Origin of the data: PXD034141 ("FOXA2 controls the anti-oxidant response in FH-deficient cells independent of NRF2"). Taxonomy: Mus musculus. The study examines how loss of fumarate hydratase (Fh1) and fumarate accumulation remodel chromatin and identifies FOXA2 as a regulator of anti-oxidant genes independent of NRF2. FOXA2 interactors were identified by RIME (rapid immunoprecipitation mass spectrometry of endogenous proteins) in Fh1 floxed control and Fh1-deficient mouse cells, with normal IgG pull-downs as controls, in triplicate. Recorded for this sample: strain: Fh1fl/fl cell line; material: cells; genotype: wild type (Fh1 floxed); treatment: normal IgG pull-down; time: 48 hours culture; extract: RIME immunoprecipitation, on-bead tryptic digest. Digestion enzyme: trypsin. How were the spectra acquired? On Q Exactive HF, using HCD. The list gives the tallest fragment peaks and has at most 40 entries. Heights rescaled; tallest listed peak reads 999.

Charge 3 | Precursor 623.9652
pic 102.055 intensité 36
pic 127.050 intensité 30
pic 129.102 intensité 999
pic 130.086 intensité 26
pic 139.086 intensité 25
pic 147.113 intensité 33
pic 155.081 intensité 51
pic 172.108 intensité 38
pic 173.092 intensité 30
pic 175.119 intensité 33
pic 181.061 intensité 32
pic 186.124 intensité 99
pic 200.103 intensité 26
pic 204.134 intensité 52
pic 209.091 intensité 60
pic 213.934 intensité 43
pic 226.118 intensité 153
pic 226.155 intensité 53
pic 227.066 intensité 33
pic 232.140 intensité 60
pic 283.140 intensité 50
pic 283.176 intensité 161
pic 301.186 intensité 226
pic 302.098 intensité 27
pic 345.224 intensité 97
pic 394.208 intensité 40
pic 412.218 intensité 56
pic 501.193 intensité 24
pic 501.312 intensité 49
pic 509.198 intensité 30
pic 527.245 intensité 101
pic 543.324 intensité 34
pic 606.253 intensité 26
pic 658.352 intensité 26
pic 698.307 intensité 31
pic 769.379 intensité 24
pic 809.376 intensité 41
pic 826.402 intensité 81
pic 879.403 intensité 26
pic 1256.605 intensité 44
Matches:
* LN[+0.9840]DAQAPKEEDN[+0.9840]NKPGK - toss-up
* LNDAQ[+0.9840]APKEEDN[+0.9840]NKPGK - long shot
* LNDAQAPKEEDN[+0.9840]NKPGK with an M+1 precursor - long shot
Measured neutral mass: 1868.874 Da
Peak identities under the best match: {"129.102": "y1-H2O", "301.186": "y3", "283.176": "y3-H2O", "186.124": "y2-H2O", "204.134": "y2", "1256.605": "y11", "102.055": "imm. E", "543.324": "y5", "147.113": "y1", "658.352": "y6", "130.086": "y1-NH3"}